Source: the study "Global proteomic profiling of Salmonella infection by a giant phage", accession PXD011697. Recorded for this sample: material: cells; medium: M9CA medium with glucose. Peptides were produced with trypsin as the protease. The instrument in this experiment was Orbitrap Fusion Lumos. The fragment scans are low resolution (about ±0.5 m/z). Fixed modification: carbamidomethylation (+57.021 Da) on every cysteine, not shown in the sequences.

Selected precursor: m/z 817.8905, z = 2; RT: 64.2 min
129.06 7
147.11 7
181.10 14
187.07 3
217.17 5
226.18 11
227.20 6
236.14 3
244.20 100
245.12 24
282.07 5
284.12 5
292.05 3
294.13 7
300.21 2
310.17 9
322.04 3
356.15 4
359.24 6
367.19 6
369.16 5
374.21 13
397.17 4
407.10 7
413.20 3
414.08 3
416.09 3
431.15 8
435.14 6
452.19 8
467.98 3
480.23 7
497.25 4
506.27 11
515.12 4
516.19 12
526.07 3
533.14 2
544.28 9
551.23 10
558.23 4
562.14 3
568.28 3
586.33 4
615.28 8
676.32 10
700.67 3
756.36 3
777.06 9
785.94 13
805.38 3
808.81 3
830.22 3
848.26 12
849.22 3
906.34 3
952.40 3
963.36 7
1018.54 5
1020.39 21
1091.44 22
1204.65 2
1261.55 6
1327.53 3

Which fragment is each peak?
[(147.11, "y1 +K"), (244.20, "y2 +P"), (359.24, "y3 +D"), (506.27, "y4 +F"), (676.32, "y6 +GI"), (805.38, "y7 +E"), (1020.39, "y10 +GGT"), (1091.44, "y11 +A"), (1204.65, "y12 +L"), (1261.55, "y13 +G"), (245.12, "b2 +M[+15.9949]P"), (374.21, "b3 +E"), (431.15, "b4 +G"), (544.28, "b5 +L"), (615.28, "b6 +A"), (129.06, "y1-H2O"), (226.18, "y2-H2O"), (356.15, "b3-H2O"), (413.20, "b4-H2O"), (217.17, "a2"), (516.19, "a5")]

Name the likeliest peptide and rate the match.
M[+15.9949]PEGLAGGTEGIFDPK (very strong, 99%)

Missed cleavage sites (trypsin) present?
Zero missed sites.

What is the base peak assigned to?
Peak at m/z 244.20, assigned y2: the last 2 residues (PK), charge 1+.

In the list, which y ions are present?
y1, y2, y3, y4, y6, y7, y10, y11, y12 and y13.